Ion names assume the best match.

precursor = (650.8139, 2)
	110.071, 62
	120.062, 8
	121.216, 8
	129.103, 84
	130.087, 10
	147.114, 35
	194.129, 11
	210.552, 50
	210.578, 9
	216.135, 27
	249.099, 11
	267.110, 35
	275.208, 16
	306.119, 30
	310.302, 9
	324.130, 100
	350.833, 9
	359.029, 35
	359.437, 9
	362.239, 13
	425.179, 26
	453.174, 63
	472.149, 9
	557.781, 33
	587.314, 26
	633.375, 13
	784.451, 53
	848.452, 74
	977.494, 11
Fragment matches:
- 147.114: y1
- 275.208: y2
- 362.239: y3
- 848.452: y7
- 977.494: y8
- 557.781: y9^2
- 324.130: b3
- 453.174: b4
- 129.103: y1-H2O
- 130.087: y1-NH3
- 784.451: y7-CH4SO
- 306.119: b3-H2O
- 425.179: a4
- 216.135: int SK
- 249.099: int EH-H2O
- 267.110: int EH
- 110.071: Imm-H
Proposed sequence: GEHEPM[+15.9949]EISKK
P(correct): 0.99
PTMs: oxidation on M6
Intensity explained: 78%
Bond coverage: 6 of 10
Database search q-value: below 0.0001
Protein match: Galactose-1-phosphate uridylyltransferase (galT, P39575)
Position in protein: 230-240
Species: Bacillus subtilis
Order not shown by the fragments: G1-E2, P5-I8

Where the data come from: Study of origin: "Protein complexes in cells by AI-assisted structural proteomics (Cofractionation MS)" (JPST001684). Sample species: Bacillus subtilis subsp. subtilis str. 168. Experimental condition: strain: 168. Proteolysis: trypsin. Measurements were performed with Q Exactive as the instrument.